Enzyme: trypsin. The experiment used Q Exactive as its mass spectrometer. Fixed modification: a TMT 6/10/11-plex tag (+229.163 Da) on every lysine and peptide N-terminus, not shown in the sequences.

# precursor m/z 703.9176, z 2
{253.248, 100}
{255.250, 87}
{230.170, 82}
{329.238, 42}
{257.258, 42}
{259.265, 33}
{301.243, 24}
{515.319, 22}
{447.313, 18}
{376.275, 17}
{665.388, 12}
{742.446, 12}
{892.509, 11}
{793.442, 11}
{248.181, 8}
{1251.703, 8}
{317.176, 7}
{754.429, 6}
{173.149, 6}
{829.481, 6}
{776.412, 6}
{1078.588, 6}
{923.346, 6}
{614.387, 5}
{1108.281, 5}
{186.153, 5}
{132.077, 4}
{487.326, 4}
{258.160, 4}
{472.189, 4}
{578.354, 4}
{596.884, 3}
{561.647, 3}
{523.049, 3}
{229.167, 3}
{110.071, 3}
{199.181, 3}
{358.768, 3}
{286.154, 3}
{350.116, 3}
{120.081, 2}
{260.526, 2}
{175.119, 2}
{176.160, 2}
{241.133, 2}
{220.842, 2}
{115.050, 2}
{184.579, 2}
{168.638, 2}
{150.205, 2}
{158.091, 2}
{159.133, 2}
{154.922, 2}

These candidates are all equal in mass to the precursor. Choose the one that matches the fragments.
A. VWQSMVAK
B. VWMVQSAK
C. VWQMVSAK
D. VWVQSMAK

The peptide is VWVQSMAK (D). Ion matches (b and y): 6 for A, 6 for B, 6 for C and 12 for D.

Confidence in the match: 0.99
Fragment ions: 230.17 intact tag, 301.24 a1, 329.24 b1, 376.28 y1, 447.31 y2, 487.33 a2, 515.32 b2, 578.35 y3, 614.39 b3, 665.39 y4, 742.45 b4, 776.41 y5-NH3, 793.44 y5, 829.48 b5, 892.51 y6, 1078.59 y7